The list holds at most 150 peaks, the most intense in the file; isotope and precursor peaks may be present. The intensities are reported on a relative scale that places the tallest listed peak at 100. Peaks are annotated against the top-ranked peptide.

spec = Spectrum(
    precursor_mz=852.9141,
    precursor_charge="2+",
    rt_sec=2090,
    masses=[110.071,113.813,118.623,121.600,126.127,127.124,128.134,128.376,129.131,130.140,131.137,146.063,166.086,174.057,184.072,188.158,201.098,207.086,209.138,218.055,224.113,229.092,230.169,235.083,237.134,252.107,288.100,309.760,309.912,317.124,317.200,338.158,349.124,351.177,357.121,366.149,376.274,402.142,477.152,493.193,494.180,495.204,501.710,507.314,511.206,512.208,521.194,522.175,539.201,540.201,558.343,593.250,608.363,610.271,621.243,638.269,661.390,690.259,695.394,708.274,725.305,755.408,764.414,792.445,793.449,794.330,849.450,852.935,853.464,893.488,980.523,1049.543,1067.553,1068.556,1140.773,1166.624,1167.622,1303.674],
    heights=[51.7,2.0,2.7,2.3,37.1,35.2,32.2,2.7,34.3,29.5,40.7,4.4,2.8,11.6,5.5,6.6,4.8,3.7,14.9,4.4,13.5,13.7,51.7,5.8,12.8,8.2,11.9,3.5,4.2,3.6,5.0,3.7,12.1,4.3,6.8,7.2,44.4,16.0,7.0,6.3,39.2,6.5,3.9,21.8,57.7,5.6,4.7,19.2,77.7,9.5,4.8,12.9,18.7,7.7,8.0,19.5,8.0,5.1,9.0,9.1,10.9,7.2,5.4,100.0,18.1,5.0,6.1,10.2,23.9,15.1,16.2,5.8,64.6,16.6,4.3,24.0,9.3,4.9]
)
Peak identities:
ion	m/z
y1	376.274
y2	507.314
y3	608.363
y4	695.394
y5	792.445
y6	893.488
y7	980.523
y8	1067.553
y9	1166.624
y10	1303.674
b1	174.057
b2	288.100
b3	402.142
b4	539.201
b5	638.269
b6	725.305
y8-H2O	1049.543
b4-H2O	521.194
b4-NH3	522.175
b5-NH3	621.243
b6-NH3	708.274
b7-H2O	794.330
a1	146.063
a4	511.206
a5	610.271
int. NN-CO	201.098
int. HV-CO	209.138
int. NH-CO	224.113
int. NN	229.092
int. HV	237.134
int. NH	252.107
int. NHV	351.177
int. NNH	366.149
immonium H	110.071
whole tag	230.169
tag reporter	126.127
tag reporter	127.124
tag reporter	128.134
tag reporter	129.131
tag reporter	130.140
tag reporter	131.137
a4 isotope	512.208
b4 isotope	540.201
y5 isotope	793.449
y8 isotope	1068.556
y9 isotope	1167.622
Interpretation: (+42.01)-MNNHVSSTPSTMK(+229.16) (near certain, 99%)
Elemental formula: C67[13C]4H118N19[15N]O24S2
Calculated mass: 1703.8174 Da
Precursor error: -2.2 ppm
Backbone bonds with an ion: 12 of 12
Residues whose order the peaks leave open: none

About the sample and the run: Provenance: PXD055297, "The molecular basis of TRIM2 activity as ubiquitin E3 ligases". The study covers Homo sapiens and Mus musculus. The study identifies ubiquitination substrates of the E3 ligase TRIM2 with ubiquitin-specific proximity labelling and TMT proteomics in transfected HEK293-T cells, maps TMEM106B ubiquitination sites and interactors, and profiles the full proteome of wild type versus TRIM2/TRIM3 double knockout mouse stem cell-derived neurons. Conditions of this sample: method: TMT isobaric labelling, high pH reversed-phase fractionation, nanoLC-MS/MS DDA; fraction: fraction 7. The protease used was trypsin. Ions fragmented via HCD.